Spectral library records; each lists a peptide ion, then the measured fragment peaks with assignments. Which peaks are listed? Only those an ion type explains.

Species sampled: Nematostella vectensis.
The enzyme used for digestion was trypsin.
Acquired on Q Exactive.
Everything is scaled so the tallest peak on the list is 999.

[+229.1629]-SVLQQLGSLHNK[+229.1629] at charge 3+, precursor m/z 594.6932
101.071	341	imm Q
110.071	833	imm H
230.169	825	intact tag
242.149	54	internal LQ
251.149	49	internal LH
252.108	55	internal HN
257.123	44	internal QQ
305.678	37	y3-NH3^2
317.200	62	b1
376.274	497	y1
388.274	38	a2
416.269	290	b2
473.291	62	y2-NH3
490.317	732	y2
499.301	68	y7^2
529.352	464	b3
627.374	999	y3
629.416	52	a4
657.409	648	b4
740.459	141	y4
757.472	51	a5
785.467	577	b5
827.490	54	y5
884.511	303	y6
898.550	78	b6
955.571	81	b7
997.590	98	y7
1014.608	79	a8
1024.594	101	b8-H2O
1042.605	159	b8
1137.674	52	b9-H2O
1155.689	57	b9
Confidence: high, 99%

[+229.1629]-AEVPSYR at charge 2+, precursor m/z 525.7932
102.055	160	imm E
112.087	154	imm R-NH3
136.075	808	imm Y
157.096	40	internal PS-CO
157.108	56	y1-H2O
158.092	283	y1-NH3
167.081	56	internal PS-H2O
175.118	999	y1
185.091	59	internal PS
230.169	832	intact tag
273.211	131	a1
301.206	179	b1
321.154	196	y2-NH3
338.180	62	y2
402.253	144	a2
408.186	52	y3-NH3
430.248	762	b2
501.321	226	a3
505.238	365	y4-NH3
516.786	128	parent-H2O^2
522.265	284	y4
529.315	911	b3
604.306	42	y5-NH3
621.332	398	y5
626.369	59	b4
685.404	107	a5
695.389	162	b5-H2O
713.399	424	b5
750.374	132	y6
848.467	111	a6
876.460	37	b6
Confidence: high, 99%

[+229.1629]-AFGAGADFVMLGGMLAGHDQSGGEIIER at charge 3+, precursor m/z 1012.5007
104.053	312	imm M
110.071	293	imm H
120.080	999	imm F
167.092	59	internal GH-CO
175.118	349	y1
195.087	88	internal GH
217.136	64	internal ML-CO
228.133	58	internal LGG
230.169	247	intact tag
244.092	76	internal DQ
245.131	49	internal ML
253.092	69	internal HD
273.211	59	a1
301.206	138	b1
302.152	53	internal MLG
304.160	60	y2
310.113	42	internal GHD
359.173	58	internal MLGG
381.150	51	internal HDQ
417.244	67	y3
448.273	98	b2
505.295	73	b3
530.327	103	y4
576.332	141	b4
633.353	135	b5
684.824	60	y13^2
704.390	178	b6
773.411	112	y7
819.416	927	b7
860.443	149	y8
938.490	71	a8
966.484	260	b8
971.476	100	y9-NH3
1037.557	58	a9
1065.553	866	b9
1103.527	257	y10
1196.592	348	b10
1240.586	232	y11
1297.607	345	y12
1309.676	109	b11
1366.698	77	b12
1368.644	218	y13
1423.719	87	b13
1481.727	125	y14
1554.754	37	b14
1669.790	55	y16
1726.809	151	y17
1839.895	61	y18
1970.933	38	y19
Confidence: high, 99%